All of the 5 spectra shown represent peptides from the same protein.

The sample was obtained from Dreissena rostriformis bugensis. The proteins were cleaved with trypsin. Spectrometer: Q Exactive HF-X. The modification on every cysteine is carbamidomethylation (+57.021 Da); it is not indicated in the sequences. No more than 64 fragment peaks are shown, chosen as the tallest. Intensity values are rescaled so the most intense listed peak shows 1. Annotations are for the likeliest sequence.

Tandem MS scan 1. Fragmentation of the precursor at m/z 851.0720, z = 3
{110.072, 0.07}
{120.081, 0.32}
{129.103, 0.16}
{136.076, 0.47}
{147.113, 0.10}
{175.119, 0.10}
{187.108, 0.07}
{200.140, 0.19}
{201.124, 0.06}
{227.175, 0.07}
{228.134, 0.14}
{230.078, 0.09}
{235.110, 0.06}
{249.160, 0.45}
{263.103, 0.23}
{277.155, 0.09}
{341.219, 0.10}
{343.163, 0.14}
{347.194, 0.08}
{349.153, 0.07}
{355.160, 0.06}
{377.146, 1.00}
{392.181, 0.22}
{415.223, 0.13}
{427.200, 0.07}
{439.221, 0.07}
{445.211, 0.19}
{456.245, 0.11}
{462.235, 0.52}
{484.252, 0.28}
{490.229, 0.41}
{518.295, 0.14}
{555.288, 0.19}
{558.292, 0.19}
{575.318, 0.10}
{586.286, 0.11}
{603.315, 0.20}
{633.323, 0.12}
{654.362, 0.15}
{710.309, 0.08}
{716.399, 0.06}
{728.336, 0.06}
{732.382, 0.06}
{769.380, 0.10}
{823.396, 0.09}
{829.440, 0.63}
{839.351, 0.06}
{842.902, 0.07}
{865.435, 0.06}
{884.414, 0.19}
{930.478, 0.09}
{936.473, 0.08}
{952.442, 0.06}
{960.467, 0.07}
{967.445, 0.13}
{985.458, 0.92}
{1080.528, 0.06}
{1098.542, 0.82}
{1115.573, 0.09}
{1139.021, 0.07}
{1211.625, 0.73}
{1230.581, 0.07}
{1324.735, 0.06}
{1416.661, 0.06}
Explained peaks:
| m/z | ion |
|---|---|
| 1098.542 | y10-NH3 |
| 829.440 | y7 |
| 136.076 | immonium Y |
| 249.160 | a2 |
| 392.181 | b3 |
| 558.292 | y10 2+ |
| 518.295 | y4 |
| 415.223 | y7 2+ |
| 633.323 | y5 |
| 175.119 | y1 |
| 930.478 | y8 |
| 277.155 | b2 |
| 1115.573 | y10 |
| 710.309 | b11-NH3 2+ |
| 842.902 | y14 2+ |
| 110.072 | immonium H |
| 1230.581 | y11 |
| 1080.528 | y18 2+ |
| 1416.661 | y12 |
| 732.382 | y6 |
Ranking:
1) YIDLYQAHMWDNATPVDETLR [0.99]

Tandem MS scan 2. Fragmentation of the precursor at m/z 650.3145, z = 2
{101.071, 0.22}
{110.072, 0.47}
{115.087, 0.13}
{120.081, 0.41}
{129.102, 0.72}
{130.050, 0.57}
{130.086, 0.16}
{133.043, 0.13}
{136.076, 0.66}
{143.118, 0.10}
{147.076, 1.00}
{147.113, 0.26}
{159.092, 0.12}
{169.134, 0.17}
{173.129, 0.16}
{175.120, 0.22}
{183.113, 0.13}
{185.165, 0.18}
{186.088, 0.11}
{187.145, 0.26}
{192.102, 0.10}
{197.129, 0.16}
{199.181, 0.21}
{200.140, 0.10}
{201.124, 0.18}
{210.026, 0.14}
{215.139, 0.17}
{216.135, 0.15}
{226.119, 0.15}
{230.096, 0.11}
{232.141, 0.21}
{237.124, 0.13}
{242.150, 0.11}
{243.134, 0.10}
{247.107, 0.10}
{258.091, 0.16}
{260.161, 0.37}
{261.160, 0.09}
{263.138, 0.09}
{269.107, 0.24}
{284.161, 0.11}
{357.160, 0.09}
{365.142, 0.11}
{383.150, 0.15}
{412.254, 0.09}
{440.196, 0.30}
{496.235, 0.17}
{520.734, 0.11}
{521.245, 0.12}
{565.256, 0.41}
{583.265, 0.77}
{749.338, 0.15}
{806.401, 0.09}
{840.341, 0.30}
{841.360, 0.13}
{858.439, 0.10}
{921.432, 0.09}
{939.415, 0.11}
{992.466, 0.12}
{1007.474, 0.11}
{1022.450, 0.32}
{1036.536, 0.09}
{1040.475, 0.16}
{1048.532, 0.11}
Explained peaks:
| m/z | ion |
|---|---|
| 147.076 | y1 |
| 583.265 | b5 |
| 130.050 | y1-NH3 |
| 110.072 | immonium H |
| 565.256 | b5-H2O |
| 260.161 | y2 |
| 1022.450 | b9-H2O |
| 840.341 | b7 |
| 269.107 | b2 |
| 101.071 | immonium Q |
| 496.235 | b4 |
| 1040.475 | b9 |
| 383.150 | b3 |
| 133.043 | immonium C(cam) |
| 365.142 | b3-H2O |
| 939.415 | b8 |
| 242.150 | y2-H2O |
| 520.734 | b9 2+ |
| 243.134 | y2-NH3 |
| 357.160 | int. PCV |
Ranking:
1) HMNLSPCVTLQ [0.99]

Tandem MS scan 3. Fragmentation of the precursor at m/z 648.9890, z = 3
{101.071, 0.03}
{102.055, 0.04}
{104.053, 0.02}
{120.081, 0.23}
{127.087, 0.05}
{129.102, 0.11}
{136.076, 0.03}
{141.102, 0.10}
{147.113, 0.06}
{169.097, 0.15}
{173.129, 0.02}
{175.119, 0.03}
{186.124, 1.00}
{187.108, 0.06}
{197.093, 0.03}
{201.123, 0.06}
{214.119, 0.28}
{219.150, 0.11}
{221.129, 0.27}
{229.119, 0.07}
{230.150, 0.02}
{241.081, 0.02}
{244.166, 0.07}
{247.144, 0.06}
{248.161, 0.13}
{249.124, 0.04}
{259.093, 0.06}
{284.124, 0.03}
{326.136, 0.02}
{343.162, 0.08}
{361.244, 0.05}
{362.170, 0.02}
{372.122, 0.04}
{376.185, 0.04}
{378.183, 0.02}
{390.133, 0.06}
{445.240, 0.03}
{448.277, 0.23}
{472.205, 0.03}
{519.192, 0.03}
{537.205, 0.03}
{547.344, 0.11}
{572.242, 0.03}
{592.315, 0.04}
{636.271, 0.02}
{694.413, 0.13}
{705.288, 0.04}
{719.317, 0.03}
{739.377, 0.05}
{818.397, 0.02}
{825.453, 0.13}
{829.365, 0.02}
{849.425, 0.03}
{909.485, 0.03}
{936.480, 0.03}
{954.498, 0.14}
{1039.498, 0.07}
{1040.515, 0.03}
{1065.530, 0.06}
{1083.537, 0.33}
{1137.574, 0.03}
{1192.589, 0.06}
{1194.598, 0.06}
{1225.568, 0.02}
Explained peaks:
| m/z | ion |
|---|---|
| 214.119 | y4-H2O 2+ |
| 221.129 | a2 |
| 120.081 | immonium F |
| 129.102 | y1-H2O |
| 244.166 | y2 |
| 1194.598 | y11 |
| 147.113 | y1 |
| 739.377 | y6 |
| 592.315 | y5 |
| 376.185 | b7 2+ |
| 249.124 | b2 |
| 1040.515 | y9 |
| 1137.574 | y10 |
| 909.485 | y8 |
| 445.240 | y4 |
| 104.053 | immonium M |
Ranking:
1) TFGTTDKGPMGLFFSNPK [0.99]

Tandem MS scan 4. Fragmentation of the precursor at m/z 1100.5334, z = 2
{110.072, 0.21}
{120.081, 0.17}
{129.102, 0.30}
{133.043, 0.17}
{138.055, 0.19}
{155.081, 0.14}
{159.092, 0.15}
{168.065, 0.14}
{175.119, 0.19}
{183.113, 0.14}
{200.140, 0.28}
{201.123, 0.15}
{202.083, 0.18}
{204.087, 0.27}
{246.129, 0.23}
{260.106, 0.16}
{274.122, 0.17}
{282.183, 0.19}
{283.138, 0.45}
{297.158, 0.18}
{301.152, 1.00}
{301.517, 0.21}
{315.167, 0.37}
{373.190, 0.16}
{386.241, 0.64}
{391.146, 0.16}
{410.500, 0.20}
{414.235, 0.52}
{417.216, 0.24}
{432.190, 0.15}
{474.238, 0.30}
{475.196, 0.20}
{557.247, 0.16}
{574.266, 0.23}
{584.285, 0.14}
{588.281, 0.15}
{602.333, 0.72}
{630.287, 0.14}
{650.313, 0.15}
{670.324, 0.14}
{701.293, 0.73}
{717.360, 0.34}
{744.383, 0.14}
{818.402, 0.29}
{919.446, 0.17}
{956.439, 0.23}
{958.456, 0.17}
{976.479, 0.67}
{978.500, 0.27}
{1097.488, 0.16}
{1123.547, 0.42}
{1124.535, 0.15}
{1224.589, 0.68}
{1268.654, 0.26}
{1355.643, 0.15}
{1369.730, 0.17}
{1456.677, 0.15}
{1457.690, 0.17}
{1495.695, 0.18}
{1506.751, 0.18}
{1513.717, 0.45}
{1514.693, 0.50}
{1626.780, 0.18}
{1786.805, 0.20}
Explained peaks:
| m/z | ion |
|---|---|
| 301.152 | b3 |
| 602.333 | y6 |
| 1224.589 | b11 |
| 976.479 | y10 |
| 386.241 | a4 |
| 414.235 | b4 |
| 1513.717 | y15 |
| 283.138 | b3-H2O |
| 1123.547 | y11 |
| 315.167 | int. SNI |
| 717.360 | y7 |
| 474.238 | y5 |
| 818.402 | y8 |
| 417.216 | y4 |
| 246.129 | int. IC-CO |
| 574.266 | b5 |
| 1786.805 | y17 |
| 475.196 | int. SNIC |
| 202.083 | int. SN |
| 1495.695 | y15-H2O |
| 1626.780 | y16 |
| 297.158 | int. SNI-H2O |
| 1457.690 | y14 isotope |
| 133.043 | immonium C(cam) |
| 274.122 | int. IC |
| 958.456 | b9-H2O |
| 919.446 | y9 |
| 120.081 | immonium F |
| 557.247 | b5-NH3 |
| 432.190 | int. CLGT |
| 1355.643 | y13 |
| 1456.677 | y14 |
| 744.383 | b7 |
| 155.081 | int. GP |
| 670.324 | b6-NH3 |
Ranking:
1) VSNICLGTMTFGTTDKGPMGL [0.90]

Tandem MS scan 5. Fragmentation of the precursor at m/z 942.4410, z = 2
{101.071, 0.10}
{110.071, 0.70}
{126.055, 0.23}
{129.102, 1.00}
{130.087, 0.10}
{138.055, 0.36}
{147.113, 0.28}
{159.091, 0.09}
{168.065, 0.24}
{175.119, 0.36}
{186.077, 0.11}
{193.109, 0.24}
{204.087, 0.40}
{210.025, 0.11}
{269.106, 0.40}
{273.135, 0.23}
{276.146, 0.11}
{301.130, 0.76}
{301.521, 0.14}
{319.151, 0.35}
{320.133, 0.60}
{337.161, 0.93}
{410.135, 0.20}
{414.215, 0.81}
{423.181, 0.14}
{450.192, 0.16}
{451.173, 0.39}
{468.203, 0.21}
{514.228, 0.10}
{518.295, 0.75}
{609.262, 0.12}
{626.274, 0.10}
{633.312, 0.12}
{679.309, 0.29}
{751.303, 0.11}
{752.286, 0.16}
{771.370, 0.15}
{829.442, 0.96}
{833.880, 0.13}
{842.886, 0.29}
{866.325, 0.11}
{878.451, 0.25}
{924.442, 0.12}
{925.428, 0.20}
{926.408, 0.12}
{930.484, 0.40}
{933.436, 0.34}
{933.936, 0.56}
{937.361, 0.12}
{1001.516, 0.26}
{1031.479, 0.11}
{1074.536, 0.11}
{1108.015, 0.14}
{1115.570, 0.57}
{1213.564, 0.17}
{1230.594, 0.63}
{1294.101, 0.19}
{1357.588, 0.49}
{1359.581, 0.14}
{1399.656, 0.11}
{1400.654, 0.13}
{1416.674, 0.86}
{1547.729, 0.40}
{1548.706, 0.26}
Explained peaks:
| m/z | ion |
|---|---|
| 829.442 | y7 |
| 337.161 | b3 |
| 1416.674 | y12 |
| 518.295 | y4 |
| 110.071 | immonium H |
| 1230.594 | y11 |
| 320.133 | b3-NH3 |
| 1115.570 | y10 |
| 933.936 | parent-NH3 2+ |
| 269.106 | int. HM |
| 1547.729 | y13 |
| 930.484 | y8 |
| 451.173 | b4-NH3 |
| 175.119 | y1 |
| 319.151 | b3-H2O |
| 933.436 | parent-H2O 2+ |
| 842.886 | y14 2+ |
| 1001.516 | y9 |
| 468.203 | b4 |
| 1213.564 | y11-NH3 |
| 450.192 | b4-H2O |
| 752.286 | b6-NH3 |
| 833.880 | y14-H2O 2+ |
| 1400.654 | y12-NH3 isotope |
| 937.361 | b8-NH3 |
| 633.312 | y5 |
| 751.303 | b6-H2O |
| 866.325 | b7-NH3 |
| 1399.656 | y12-NH3 |
| 626.274 | b11 2+ |
| 101.071 | a1 |
| 159.091 | immonium W |
Ranking:
1) QAHMWDNATPVDETLR [0.99]

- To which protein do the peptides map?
  NADP-dependent oxidoreductase domain-containing protein (DPMN_070776, A0A9D4BVX2, Dreissena polymorpha).

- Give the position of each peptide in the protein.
  VSNICLGTMTFGTTDKGPMGL (17-37), TFGTTDKGPMGLFFSNPK (26-43), YIDLYQAHMWDNATPVDETLR (133-153), QAHMWDNATPVDETLR (138-153), HMNLSPCVTLQ (186-196).

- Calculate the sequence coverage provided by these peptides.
  Residue count: 59 covered of 374 total (16%).